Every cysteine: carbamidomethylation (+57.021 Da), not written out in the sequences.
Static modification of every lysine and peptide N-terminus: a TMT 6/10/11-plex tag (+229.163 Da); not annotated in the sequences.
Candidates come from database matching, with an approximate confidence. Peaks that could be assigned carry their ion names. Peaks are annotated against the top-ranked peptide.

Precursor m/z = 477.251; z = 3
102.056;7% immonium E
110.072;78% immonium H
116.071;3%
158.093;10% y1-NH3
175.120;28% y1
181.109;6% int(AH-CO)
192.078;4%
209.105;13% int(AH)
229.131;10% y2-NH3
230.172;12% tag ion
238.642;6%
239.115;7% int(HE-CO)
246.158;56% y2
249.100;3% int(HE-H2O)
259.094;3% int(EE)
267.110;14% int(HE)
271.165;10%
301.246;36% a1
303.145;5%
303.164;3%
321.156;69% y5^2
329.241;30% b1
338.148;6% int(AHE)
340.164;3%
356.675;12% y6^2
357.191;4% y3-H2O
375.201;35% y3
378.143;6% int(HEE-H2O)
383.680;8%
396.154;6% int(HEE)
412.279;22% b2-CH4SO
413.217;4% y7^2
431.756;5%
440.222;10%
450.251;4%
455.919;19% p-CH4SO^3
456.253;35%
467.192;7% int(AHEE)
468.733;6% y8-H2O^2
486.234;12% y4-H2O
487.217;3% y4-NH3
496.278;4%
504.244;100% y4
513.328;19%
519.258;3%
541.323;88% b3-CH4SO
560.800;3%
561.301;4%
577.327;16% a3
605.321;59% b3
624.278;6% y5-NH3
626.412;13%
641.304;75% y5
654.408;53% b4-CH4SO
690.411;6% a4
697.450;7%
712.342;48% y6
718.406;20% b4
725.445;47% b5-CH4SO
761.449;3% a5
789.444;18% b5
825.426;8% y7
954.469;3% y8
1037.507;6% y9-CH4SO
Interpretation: VM[+15.9949]ELAHEEAR - 0.99
Explained intensity: 88%
Backbone bonds with an ion: 9 of 9
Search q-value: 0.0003
Organism: Desulfitobacterium hafniense
Observed mass: 1428.731 Da

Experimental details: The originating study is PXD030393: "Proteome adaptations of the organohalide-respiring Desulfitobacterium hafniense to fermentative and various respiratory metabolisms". Sampled organism(s): Desulfitobacterium hafniense DCB-2. Recorded for this sample: strain: DCB-2; material: cells; extract: OFF-Gel peptide fraction; fraction: 03. The proteins had been digested by trypsin. MS/MS on Orbitrap Fusion Lumos, fragmentation by HCD.